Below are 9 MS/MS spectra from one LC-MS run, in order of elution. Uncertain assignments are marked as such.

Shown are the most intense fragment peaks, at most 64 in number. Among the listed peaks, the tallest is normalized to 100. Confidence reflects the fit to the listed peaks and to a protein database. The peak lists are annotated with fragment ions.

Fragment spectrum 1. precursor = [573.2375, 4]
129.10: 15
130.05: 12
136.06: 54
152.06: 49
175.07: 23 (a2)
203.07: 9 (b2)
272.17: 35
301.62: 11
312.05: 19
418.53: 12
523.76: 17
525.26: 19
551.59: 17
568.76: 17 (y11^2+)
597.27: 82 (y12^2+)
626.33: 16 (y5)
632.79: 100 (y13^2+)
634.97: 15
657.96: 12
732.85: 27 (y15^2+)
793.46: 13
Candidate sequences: {"DSS[+79.9663]TMSHTVAGGGSGDHSHQVR": "uncertain", "DSST[+79.9663]MSHTVAGGGSGDHSHQVR": "outside chance", "DSSTMS[+79.9663]HTVAGGGSGDHSHQVR": "outside chance", "DS[+79.9663]STMSHTVAGGGSGDHSHQVR": "outside chance"}
The doubt is over which residue is modified.
From protein: Protein kinase C iota type (PRKCI, P41743)
Organism: Homo sapiens

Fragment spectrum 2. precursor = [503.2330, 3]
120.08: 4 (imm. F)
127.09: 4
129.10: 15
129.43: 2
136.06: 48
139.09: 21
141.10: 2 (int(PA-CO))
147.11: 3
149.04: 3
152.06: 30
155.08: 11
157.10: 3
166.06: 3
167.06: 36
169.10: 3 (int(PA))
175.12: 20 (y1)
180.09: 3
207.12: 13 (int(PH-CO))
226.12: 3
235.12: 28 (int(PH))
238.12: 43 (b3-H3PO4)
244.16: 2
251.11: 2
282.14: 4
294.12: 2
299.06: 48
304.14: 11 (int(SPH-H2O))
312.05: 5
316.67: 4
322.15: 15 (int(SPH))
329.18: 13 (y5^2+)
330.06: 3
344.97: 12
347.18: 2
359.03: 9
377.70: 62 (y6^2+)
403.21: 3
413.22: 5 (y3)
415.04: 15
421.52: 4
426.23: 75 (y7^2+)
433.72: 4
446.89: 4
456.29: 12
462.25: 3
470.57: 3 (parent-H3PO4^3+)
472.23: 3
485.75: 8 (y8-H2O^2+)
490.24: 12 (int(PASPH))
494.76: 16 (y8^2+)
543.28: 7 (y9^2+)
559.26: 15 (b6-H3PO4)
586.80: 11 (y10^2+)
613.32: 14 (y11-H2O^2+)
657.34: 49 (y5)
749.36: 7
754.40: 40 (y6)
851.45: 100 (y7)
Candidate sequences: {"S[+79.9663]PASPHPPPFTHR": "probable", "SPAS[+79.9663]PHPPPFTHR": "outside chance"}
The doubt is over which residue is modified.
Modifications: phosphorylation on S1
Precursor error: +0.2 ppm
Explained intensity: 63%
Backbone bonds with an ion: 8 of 12
From protein: Cytoplasmic polyadenylation element-binding protein 4 (CPEB4, Q17RY0)
Organism: Homo sapiens

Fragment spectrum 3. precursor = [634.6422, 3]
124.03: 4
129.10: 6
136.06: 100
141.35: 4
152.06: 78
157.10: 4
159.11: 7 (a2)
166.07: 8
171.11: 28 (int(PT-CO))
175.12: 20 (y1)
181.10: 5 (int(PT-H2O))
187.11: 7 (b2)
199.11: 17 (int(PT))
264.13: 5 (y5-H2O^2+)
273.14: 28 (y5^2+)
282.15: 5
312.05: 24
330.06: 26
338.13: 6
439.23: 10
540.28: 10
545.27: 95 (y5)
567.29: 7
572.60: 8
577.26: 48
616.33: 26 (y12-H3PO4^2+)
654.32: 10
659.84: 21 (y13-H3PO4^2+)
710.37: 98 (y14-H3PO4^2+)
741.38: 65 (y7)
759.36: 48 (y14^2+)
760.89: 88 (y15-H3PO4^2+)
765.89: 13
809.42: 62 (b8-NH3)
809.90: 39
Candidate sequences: {"VSPTTSPRPAS[+79.9663]PVPGSER": "probable"}
Modifications: phosphorylation on S11
Precursor error: +0.2 ppm
Explained intensity: 60%
Backbone bonds with an ion: 5 of 17
From protein: GAS2-like protein 1 (GAS2L1, Q99501)
Organism: Homo sapiens

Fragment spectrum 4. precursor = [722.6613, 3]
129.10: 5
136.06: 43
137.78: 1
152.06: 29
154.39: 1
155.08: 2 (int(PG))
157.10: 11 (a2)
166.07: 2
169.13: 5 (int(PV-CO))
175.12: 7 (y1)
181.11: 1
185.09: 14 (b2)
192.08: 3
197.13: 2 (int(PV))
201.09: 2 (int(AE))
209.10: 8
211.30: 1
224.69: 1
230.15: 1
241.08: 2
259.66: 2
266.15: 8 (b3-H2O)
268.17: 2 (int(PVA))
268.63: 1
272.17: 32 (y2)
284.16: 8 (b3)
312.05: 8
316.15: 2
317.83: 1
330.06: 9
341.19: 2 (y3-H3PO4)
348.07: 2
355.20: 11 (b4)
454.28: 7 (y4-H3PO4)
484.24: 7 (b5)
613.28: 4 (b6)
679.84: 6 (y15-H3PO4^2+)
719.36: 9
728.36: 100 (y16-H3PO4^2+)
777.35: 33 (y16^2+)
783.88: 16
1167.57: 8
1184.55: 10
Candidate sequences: {"SPVAEEPGGGGSSSSEAKLS[+79.9663]PR": "probable"}
Modifications: phosphorylation on S20
Precursor error: -0.8 ppm
Explained intensity: 61%
Backbone bonds with an ion: 7 of 21
From protein: SH3 domain-binding protein 5-like (SH3BP5L, Q7L8J4)
Organism: Homo sapiens

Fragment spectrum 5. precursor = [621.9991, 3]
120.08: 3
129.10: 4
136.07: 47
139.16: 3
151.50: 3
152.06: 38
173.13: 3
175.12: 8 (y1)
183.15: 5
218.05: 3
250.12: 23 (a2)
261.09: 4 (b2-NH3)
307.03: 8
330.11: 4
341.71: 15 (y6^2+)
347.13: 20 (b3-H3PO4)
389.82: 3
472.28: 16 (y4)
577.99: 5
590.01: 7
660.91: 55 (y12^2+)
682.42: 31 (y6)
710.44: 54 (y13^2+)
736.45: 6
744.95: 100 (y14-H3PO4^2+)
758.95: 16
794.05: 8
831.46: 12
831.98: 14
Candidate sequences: {"NYS[+79.9663]VGSRPLKPLSPLR": "probable"}
Modifications: phosphorylation on S3
Precursor error: -0.7 ppm
Explained intensity: 63%
Backbone bonds with an ion: 5 of 15
From protein: 6-phosphofructo-2-kinase/fructose-2,6-bisphosphatase 2 (PFKFB2, O60825)
Organism: Homo sapiens

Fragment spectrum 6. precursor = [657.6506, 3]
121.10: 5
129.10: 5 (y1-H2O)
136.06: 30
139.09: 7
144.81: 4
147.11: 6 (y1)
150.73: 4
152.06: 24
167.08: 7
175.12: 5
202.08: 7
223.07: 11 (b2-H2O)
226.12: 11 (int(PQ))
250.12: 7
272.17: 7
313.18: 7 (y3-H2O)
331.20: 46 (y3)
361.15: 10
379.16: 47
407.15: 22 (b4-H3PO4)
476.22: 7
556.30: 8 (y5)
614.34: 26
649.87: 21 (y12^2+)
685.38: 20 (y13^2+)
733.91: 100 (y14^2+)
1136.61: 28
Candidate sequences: {"[-17.0265]-QES[+79.9663]PPAAAVRPFTPQPSK": "probable"}
Modifications: cyclisation to pyroglutamate on the N-terminus and phosphorylation on S3
Precursor error: +0.0 ppm
Explained intensity: 53%
Backbone bonds with an ion: 6 of 17
From protein: Apoptosis-stimulating of p53 protein 2 (TP53BP2, Q13625)
Organism: Homo sapiens

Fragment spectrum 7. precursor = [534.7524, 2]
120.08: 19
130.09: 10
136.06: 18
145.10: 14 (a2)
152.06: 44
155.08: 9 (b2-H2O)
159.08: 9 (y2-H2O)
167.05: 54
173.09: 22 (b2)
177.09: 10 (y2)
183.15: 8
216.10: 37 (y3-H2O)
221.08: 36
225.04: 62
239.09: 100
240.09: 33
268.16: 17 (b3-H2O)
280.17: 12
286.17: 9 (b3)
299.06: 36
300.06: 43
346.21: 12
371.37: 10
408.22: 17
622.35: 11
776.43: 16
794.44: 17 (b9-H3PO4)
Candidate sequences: {"ATLTAS[+79.9663]PLGAS": "favoured", "ATLTASPLGAS[+79.9663]": "outside chance"}
The doubt is over which residue is modified.
From protein: Chromatin assembly factor 1 subunit A (CHAF1A, Q13111)
Organism: Homo sapiens

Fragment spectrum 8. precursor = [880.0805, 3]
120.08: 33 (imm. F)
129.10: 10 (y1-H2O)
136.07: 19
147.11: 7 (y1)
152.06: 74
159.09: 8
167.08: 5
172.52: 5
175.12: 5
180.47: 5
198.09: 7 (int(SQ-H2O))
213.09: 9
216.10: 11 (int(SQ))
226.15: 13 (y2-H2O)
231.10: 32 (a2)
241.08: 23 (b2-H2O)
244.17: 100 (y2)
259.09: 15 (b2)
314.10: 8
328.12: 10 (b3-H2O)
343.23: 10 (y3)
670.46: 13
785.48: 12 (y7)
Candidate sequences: {"EESQDTLTHSS[+79.9663]PSFNLDTLLVPK": "uncertain", "EESQDTLTHSSPS[+79.9663]FNLDTLLVPK": "outside chance", "EESQDTLTHS[+79.9663]SPSFNLDTLLVPK": "outside chance", "EES[+79.9663]QDTLTHSSPSFNLDTLLVPK": "outside chance"}
The doubt is over which residue is modified.

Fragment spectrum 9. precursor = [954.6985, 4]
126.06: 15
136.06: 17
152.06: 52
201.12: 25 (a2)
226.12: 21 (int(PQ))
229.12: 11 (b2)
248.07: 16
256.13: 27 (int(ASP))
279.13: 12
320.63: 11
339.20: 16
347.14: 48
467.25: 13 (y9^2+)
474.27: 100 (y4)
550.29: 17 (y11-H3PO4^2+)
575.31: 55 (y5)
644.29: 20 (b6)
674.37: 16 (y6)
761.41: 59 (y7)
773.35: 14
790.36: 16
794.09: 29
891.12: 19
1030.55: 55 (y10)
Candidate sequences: {"DISAQEGASPASLMAMGTTSPQLSLSSS[+79.9663]PTASVTPTTR": "uncertain", "DISAQEGAS[+79.9663]PASLMAMGTTSPQLSLSSSPTASVTPTTR": "outside chance"}
The doubt is over which residue is modified.

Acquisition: The sample material stems from Homo sapiens. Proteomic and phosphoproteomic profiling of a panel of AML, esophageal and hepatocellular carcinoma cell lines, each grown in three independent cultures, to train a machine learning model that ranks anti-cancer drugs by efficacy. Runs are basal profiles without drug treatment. The sample: material: cancer cell line. Digestion of the proteins employed trypsin. Note that the instrument was Q Exactive Plus.